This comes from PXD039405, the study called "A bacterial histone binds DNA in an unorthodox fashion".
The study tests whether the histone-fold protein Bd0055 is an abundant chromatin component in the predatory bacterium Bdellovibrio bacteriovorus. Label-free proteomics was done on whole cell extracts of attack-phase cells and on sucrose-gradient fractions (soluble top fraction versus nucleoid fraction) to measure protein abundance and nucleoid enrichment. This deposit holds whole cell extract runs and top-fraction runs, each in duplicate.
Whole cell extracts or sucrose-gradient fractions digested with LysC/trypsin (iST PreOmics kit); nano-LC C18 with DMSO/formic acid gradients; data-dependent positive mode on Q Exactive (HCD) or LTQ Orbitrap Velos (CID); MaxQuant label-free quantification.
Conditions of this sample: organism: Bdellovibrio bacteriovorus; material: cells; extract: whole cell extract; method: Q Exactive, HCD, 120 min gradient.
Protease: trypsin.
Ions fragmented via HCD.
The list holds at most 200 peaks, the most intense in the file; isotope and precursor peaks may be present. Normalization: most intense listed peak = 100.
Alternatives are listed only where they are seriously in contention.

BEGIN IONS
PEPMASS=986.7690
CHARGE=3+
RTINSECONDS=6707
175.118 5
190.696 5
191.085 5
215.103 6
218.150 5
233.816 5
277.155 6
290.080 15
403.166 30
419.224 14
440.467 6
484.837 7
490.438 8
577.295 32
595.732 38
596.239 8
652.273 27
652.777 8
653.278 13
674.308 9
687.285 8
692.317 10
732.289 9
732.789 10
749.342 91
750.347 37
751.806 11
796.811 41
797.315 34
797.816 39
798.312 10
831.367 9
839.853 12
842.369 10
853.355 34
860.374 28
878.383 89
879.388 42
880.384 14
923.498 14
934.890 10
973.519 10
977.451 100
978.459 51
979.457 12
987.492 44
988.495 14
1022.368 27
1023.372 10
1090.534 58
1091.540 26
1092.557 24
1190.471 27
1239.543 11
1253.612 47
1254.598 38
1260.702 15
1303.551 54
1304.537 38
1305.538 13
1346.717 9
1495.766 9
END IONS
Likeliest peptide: M(ox)ADC(cam)QERDPALC(cam)ELYLVEGDSAGGSAK
How sure: near certain
Explained intensity: 77%
Backbone bonds with an ion: 14 of 26
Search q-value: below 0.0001
Species: Bdellovibrio bacteriovorus
Observed mass: 2957.285 Da
Order taken from the database: M1-D8, P9-A10, S21-A22, G23-S25, A26-K27
Fragment ions:
191.09,a_2
218.15,y_2
277.16,internal LY
290.08,internal C(cam)E
403.17,internal LC(cam)E
419.22,y_5
577.30,y_7
595.73,b_10(2+)
596.24,b_10(2+) M+1
652.27,b_11(2+)
652.78,b_11(2+) M+1
674.31,y_8-H2O
692.32,y_8
732.29,b_12(2+)
732.79,b_12(2+) M+1
749.34,y_9
750.35,y_9 M+1
796.81,b_13(2+)
797.32,b_13(2+) M+1
797.82,b_13(2+) M+2
798.31,b_13(2+) M+3
853.36,b_14(2+)
860.37,y_10-H2O
878.38,y_10
879.39,y_10 M+1
880.38,y_10 M+2
934.89,b_15(2+)
977.45,y_11
978.46,y_11 M+1
979.46,y_11 M+2
1022.37,b_8
1023.37,b_8 M+1
1090.53,y_12
1091.54,y_12 M+1
1190.47,b_10
1239.54,b_11-CH4SO
1253.61,y_13
1303.55,b_11